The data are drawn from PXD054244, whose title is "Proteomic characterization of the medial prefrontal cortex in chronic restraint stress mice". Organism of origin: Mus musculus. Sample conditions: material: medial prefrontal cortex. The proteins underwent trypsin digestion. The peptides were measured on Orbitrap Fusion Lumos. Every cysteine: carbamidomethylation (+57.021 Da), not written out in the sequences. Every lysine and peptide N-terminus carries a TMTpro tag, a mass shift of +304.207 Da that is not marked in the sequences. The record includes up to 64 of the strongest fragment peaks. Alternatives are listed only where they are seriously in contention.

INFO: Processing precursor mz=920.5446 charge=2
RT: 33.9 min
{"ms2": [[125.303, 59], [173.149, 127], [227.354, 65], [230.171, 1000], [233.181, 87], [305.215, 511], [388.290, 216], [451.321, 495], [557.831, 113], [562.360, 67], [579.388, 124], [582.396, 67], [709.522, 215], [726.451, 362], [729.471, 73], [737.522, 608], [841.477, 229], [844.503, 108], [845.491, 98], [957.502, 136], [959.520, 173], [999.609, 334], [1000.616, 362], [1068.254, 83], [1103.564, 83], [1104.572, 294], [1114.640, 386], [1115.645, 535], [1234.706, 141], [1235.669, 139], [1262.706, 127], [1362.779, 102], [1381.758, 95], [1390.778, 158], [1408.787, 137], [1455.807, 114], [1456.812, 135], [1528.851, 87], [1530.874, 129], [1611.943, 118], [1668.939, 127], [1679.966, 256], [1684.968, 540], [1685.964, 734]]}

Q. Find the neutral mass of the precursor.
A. 1839.075 Da, calculated as (m/z − 1.00728) × 2.

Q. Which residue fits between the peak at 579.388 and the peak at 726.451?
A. The peaks are 147.063 apart, matching phenylalanine (F) with residue mass 147.068.

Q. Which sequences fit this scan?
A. KFDDFQK
Confidence in the match: 0.99

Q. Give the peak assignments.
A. 737.522: b1, 1115.645: b4 iso1, 305.215: cleaved tag, 451.321: y1, 1114.640: b4, 726.451: y3, 1000.616: b3 iso1, 999.609: b3, 841.477: y4, 709.522: a1, 579.388: y2, 557.831: b4 2+, 1103.564: y6, 562.360: y2-NH3

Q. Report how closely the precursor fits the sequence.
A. The calculated m/z is 920.5429, so the error is +1.9 ppm.

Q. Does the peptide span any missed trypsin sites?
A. 1 skipped, after K1.